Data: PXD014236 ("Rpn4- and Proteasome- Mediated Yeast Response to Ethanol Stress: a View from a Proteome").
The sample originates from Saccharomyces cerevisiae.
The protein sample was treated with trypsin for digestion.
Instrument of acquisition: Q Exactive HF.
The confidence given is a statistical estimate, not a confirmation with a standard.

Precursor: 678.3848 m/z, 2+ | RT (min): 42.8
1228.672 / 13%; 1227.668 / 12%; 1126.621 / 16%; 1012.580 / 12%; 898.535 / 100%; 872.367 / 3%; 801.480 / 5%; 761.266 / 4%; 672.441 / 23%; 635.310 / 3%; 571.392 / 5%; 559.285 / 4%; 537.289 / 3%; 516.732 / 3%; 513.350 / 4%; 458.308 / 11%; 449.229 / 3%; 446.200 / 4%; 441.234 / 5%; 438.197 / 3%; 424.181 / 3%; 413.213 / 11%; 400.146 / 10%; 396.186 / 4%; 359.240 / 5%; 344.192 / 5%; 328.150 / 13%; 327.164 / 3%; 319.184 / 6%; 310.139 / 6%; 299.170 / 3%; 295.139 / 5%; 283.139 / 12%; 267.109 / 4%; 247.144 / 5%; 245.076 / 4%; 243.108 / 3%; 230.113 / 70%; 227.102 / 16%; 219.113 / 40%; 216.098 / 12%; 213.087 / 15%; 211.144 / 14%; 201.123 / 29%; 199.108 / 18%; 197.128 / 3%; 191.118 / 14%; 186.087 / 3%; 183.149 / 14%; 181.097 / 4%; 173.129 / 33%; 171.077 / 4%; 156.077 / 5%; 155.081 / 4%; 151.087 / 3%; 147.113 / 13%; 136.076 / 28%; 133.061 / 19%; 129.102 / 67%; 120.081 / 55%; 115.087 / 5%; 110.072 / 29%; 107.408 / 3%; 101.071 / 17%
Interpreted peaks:
359.240  y3 +ALR
458.308  y4 +V
571.392  y5 +L
672.441  y6 +T
801.480  y7 +E
898.535  y8 +P
1012.580  y9 +N
1126.621  y10 +N
1227.668  y11 +T
344.192  b3 +KTN
327.164  b3-NH3
310.139  PET-H2O internal
328.150  PET internal
441.234  PETL internal
1228.672  y11+i
Peptide call: KTNNPETLVALR
Confidence: high, 99%
Theoretical neutral mass: 1354.7569 Da
Precursor mass error: -1.3 ppm
Matched intensity: 27%
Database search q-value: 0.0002
Source protein: Pyruvate kinase 1 (CDC19, P00549)
Termini: one end was not made by the enzyme